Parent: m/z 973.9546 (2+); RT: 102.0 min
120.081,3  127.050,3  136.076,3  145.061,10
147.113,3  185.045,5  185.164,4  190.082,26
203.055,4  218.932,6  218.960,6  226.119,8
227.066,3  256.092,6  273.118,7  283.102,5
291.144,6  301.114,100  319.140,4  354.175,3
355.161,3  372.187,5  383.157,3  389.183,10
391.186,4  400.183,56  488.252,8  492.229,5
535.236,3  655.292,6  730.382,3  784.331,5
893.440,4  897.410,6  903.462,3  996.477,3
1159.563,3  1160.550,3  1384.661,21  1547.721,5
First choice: [+57.0215]-DQVYPQYVIEYTEDK - 65% or D[+57.0215]QVYPQYVIEYTEDK - 10%
The peaks do not settle the modification site.
Precursor neutral mass: 1945.895 Da
Assignments (top candidate):
y1+ 147.113
y3+ 391.186
y4+ 492.229
y5+ 655.292
y6+ 784.331
y7+ 897.410
y8+ 996.477
y9+ 1159.563
y11+ 1384.661
y12+ 1547.721
b2+ 301.114
b3+ 400.183
b2-H2O+ 283.102
b3-NH3+ 383.157
a1+ 145.061
a2+ 273.118
a3+ 372.187
internal-PQ 226.119
internal-YPQ 389.183
internal-QVYP 488.252
imm Y 136.076

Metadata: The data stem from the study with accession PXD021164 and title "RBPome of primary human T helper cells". The specimen is from Homo sapiens. Sample conditions: material: CD4+ T helper cells (TH0 culture); treatment: UV crosslinking; extract: oligo-dT RNA interactome capture eluate, RNase treated. Proteolysis was carried out with trypsin. Fragment spectra were generated by HCD and measured on Q Exactive HF.